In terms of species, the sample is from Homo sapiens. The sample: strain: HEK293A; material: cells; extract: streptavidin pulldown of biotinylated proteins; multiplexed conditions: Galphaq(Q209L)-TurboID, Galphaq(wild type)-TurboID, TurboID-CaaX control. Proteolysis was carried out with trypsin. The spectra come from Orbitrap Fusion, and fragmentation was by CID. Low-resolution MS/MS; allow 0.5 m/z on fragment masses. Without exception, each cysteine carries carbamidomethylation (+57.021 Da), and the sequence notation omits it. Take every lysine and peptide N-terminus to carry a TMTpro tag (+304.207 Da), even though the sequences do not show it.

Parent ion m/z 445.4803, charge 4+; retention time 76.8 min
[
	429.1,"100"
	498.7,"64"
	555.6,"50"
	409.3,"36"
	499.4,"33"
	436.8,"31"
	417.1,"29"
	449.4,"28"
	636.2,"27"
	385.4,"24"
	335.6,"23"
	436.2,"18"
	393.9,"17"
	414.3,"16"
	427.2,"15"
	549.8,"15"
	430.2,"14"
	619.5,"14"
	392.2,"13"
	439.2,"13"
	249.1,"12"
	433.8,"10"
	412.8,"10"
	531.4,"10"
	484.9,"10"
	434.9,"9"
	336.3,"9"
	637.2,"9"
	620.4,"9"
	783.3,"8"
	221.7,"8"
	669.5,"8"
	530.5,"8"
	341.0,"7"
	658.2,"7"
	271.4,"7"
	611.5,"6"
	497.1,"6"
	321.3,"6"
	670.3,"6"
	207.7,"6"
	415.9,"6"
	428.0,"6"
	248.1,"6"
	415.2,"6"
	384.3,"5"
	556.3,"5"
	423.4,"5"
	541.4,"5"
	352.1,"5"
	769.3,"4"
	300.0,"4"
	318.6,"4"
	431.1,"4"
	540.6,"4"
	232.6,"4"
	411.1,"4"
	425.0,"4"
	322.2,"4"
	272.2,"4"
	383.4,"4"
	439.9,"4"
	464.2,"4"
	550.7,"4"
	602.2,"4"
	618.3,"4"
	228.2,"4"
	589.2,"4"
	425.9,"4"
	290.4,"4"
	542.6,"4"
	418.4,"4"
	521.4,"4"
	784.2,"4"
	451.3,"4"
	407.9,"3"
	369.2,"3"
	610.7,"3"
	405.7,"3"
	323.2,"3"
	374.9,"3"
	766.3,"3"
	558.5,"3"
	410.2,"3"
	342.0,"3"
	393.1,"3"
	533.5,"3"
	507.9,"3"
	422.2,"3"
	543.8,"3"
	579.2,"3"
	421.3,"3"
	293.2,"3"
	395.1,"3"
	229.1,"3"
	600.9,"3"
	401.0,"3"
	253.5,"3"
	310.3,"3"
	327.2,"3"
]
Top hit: HVEVQVFGDHHGN, very strong, 99%
Chemical formula: C72[13C]7H116N22[15N]2O23; Monoisotopic mass: 1777.8821 Da; Error: +5.6 ppm; Protein match: Methylcrotonoyl-CoA carboxylase subunit alpha, mitochondrial (MCCC1, Q96RQ3); Location: 255-267; Organism: Homo sapiens; Measured neutral mass: 1777.892 Da; Termini: one end was not made by the enzyme
Fragment matches: 221.7 is b1²⁺ | 327.2 is y3 | 385.4 is b4²⁺ | 392.2 is y7²⁺ | 414.3 is a1 | 449.4 is b5²⁺ | 464.2 is y4 | 498.7 is b6²⁺ | 541.4 is b2 | 549.8 is b12³⁺ | 555.6 is y10²⁺ | 579.2 is y5 | 636.2 is y6 | 637.2 is y6 iso1 | 783.3 is y7 | 784.2 is y7 iso1